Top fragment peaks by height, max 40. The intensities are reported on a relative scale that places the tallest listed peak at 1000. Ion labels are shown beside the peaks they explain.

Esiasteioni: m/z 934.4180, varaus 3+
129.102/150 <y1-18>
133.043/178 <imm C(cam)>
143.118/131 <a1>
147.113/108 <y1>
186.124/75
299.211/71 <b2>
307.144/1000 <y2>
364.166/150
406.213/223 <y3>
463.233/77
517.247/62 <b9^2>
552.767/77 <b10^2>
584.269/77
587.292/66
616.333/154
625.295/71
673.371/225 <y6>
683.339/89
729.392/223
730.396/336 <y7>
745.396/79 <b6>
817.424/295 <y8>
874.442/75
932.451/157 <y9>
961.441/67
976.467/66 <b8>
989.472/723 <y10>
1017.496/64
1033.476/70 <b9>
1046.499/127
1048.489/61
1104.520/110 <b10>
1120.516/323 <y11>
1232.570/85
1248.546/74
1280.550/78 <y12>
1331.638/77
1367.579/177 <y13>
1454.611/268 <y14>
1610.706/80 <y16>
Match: [Carbamidomethyl]-IKDAM[Oxidation]IC[Carbamidomethyl]AGASGVSSC[Carbamidomethyl]MGDSGGPLVC[Carbamidomethyl]K, 0.45; else IK[Carbamidomethyl]DAM[Oxidation]IC[Carbamidomethyl]AGASGVSSC[Carbamidomethyl]MGDSGGPLVC[Carbamidomethyl]K, 0.25; else something else, 0.30
Positional isomers that this scan does not fully resolve.

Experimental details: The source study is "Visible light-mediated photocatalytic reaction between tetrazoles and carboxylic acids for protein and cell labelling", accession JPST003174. The enzyme used for digestion was trypsin. MS/MS fragmentation: HCD.